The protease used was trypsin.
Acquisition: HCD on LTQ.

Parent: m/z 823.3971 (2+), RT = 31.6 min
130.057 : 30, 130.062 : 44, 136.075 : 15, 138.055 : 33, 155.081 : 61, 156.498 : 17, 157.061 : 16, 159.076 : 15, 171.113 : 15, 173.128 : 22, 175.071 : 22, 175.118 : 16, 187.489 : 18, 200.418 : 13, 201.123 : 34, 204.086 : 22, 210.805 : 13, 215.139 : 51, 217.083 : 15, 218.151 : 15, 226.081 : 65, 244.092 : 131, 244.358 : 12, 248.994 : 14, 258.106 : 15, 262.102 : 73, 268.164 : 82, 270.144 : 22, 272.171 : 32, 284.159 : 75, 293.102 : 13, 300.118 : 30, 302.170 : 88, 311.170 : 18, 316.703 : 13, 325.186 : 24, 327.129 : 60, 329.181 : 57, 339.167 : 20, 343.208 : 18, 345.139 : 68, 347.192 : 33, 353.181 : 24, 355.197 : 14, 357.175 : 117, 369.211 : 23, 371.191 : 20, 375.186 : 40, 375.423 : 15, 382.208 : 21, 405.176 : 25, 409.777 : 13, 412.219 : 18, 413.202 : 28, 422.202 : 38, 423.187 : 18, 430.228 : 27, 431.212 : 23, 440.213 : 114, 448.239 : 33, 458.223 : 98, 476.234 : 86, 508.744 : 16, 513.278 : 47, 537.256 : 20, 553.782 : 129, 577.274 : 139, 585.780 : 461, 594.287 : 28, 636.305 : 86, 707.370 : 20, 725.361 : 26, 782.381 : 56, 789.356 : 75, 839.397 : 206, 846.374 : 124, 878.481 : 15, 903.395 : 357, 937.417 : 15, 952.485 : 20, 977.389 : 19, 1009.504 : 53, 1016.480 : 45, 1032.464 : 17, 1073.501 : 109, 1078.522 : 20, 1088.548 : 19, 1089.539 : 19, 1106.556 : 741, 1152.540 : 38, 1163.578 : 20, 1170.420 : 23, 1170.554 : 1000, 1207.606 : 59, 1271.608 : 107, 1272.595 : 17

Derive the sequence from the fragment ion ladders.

Charge 2+ and m/z 823.3971 put the neutral mass of the precursor at 1644.780 Da.

The y ions, taken from the C-terminus, build up from water plus a proton (19.018):
y1 175.118: +156.100 = R
y2 272.171: +97.053 = P
y3 343.208: +71.037 = A
y5 577.274: +234.066 = a gap consistent with M(+15.99) + S
y7 789.356: +212.082 = a gap consistent with D + P
y8 846.374: +57.018 = G
y9 903.395: +57.021 = G
y10 1016.480: +113.085 = L/I
y11 1073.501: +57.021 = G
y12 1170.554: +97.053 = P
y13 1271.608: +101.054 = T
End of the y ladder to MH+: 374.18 = residues left unassigned

Here is the b series, read from the N-terminus and starting from a proton (1.007):
b2 175.071: +174.064 = a gap consistent with S + S
b3 262.102: +87.031 = S
b4 375.186: +113.084 = L/I
b5 476.234: +101.048 = T

Putting the steps together: <174.064>SLTPGLGG<212.082><234.066>APR. This is not a full sequence. L is written for L/I.

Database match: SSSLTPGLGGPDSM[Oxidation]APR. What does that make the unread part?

174.064: SS, 174.064 by calculation
212.082: PD, 212.080 by calculation
234.066: SM[Oxidation], 234.067 by calculation
Whole peptide: calculated 1644.778 Da, measured 1644.780.

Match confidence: 99%
Assignments:
1170.55: y12
1106.56: y12-CH4SO
585.78: y12^2+
903.40: y9
839.40: y9-CH4SO
577.27: y5
244.09: b3-H2O
553.78: y12-CH4SO^2+
846.37: y8
357.18: b4-H2O
1073.50: y11
1271.61: y13
458.22: b5-H2O
302.17: int SLT
476.23: b5
636.31: y13^2+
268.16: int PGL
789.36: y7
284.16: int SLT-H2O
262.10: b3
155.08: int PG
327.13: int GGPD
1207.61: y13-CH4SO
782.38: y8-CH4SO
1009.50: y11-CH4SO
215.14: int LT
513.28: y5-CH4SO
1016.48: y10
375.19: b4
1152.54: y12-H2O
201.12: int SL
347.19: a4
448.24: a5
272.17: y2
300.12: int PDS
725.36: y7-CH4SO
325.19: int PGLG
369.21: int LTPG
173.13: int SL-CO
175.07: b2
382.21: int PGLGG
537.26: y11^2+
952.49: y10-CH4SO
343.21: y3
508.74: y10^2+
175.12: y1
157.06: b2-H2O
171.11: int GL